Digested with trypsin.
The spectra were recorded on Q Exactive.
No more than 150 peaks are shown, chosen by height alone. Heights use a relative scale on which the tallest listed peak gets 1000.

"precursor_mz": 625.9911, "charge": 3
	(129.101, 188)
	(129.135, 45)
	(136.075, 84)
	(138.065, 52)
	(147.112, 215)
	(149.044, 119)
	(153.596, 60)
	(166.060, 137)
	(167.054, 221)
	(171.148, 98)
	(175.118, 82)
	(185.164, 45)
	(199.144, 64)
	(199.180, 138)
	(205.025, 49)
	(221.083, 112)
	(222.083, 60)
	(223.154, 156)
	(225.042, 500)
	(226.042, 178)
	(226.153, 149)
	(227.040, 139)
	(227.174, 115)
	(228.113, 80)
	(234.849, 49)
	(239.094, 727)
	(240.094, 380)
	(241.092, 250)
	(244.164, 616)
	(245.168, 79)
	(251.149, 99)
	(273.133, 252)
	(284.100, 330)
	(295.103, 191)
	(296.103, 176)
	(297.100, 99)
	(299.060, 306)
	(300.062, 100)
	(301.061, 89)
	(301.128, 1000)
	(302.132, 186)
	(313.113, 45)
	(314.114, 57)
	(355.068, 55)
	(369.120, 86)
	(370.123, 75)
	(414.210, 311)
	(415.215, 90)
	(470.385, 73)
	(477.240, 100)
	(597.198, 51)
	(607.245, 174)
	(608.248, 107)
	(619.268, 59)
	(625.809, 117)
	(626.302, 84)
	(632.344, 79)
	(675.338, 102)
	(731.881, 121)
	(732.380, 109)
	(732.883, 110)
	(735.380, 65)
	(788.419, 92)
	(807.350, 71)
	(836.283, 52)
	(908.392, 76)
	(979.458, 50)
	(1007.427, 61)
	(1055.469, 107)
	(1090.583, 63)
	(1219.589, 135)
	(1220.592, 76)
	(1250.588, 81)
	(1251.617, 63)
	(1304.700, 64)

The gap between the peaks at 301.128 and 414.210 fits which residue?
Measured gap 113.082 versus residue mass 113.084: a match to leucine or isoleucine (L/I).

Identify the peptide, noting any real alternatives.
1. YHILVC[Carbamidomethyl]TNSRPPGHPK [firm]

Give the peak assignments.
129.101 [y1-H2O], 136.075 [Imm-Y], 147.112 [y1], 226.153 [y2-H2O], 244.164 [y2], 245.168 [y2 M+1], 273.133 [a2], 301.128 [b2], 302.132 [b2 M+1], 414.210 [b3], 415.215 [b3 M+1], 632.344 [y6], 675.338 [y12 2+], 731.881 [y13 2+], 732.380 [y13 2+ M+1], 732.883 [y13 2+ M+2], 788.419 [y14 2+], 1250.588 [y11]

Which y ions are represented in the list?
y1, y2, y6, y11, y12, y13 and y14.